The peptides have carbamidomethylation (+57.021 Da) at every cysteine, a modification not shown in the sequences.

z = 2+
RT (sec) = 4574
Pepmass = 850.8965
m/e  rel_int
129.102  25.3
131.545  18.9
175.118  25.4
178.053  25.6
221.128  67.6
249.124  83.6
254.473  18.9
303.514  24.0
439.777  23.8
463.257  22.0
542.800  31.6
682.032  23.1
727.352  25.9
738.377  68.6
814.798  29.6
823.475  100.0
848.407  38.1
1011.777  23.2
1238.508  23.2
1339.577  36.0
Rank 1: TFLTENM[Oxidation]TEESNIR
Estimated probability: 0.90
Modified residues: oxidation on M7; Formula: C70H113N19O28S; Precursor error: +3.6 ppm; Bond coverage: 5 of 13; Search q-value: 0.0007; Protein: Transcriptional regulatory protein RCO1 (RCO1, Q04779); Organism: Saccharomyces cerevisiae
What each peak is:
175.118 y_1
221.128 a_2
249.124 b_2
463.257 b_4
848.407 y_7
1238.508 y_10
1339.577 y_11

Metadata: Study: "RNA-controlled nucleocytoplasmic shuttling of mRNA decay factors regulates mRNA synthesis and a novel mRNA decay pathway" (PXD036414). The sample is from Saccharomyces cerevisiae. Sample conditions: treatment: anti-FLAG pull-down (bait Xrn1-FLAG); extract: SDS-PAGE in-gel tryptic digest. The enzyme used for digestion was trypsin. How were the spectra acquired? On Q Exactive, using HCD.